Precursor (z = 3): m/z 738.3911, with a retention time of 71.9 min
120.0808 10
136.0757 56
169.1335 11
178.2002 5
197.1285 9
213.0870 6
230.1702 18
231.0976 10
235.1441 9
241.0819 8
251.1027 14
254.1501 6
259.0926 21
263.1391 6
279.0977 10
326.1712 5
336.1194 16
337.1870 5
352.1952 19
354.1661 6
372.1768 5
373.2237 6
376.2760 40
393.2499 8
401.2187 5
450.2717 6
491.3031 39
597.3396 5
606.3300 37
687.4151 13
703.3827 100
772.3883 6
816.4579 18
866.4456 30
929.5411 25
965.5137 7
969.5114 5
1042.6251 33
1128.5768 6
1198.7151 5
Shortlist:
- EEIFGPVLTVYVYPDDK(+229.16), probability 0.99
PTMs: a TMT 6/10/11-plex tag on K17
Chemical formula: C102[13C]4H158N19[15N]O31
Share of listed intensity explained: 73%
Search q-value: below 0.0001
Source protein: Delta-1-pyrroline-5-carboxylate dehydrogenase, mitochondrial (Aldh4a1, Q8CHT0)
Location: 445-461
Protein's organism: Mus musculus
Neutral mass: 2212.151 Da
Order not shown by the fragments: F4-V7, L8-V10
Matched peaks:
376.2760 y1
491.3031 y2
606.3300 y3
703.3827 y4
352.1952 y4²⁺
866.4456 y5
965.5137 y6
1128.5768 y7
259.0926 b2
372.1768 b3
772.3883 b7
241.0819 b2-H2O
354.1661 b3-H2O
231.0976 a2
169.1335 internal-PV-CO
197.1285 internal-PV
213.0870 internal-PD
235.1441 internal-VY-CO
254.1501 internal-GPV
263.1391 internal-VY
401.2187 internal-FGPV
120.0808 imm F
136.0757 imm Y
230.1702 whole tag

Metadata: Organism(s): Mus musculus. Sample conditions: run type: fraction series; material: liver; genotype: Hlcs floxed; time: 24 h fasted; tmt mix: eGFP-injected control and iCre-injected Hlcs liver knockout; fraction: 13. Protease: trypsin. Spectra from Orbitrap Fusion Lumos, fragmentation method HCD.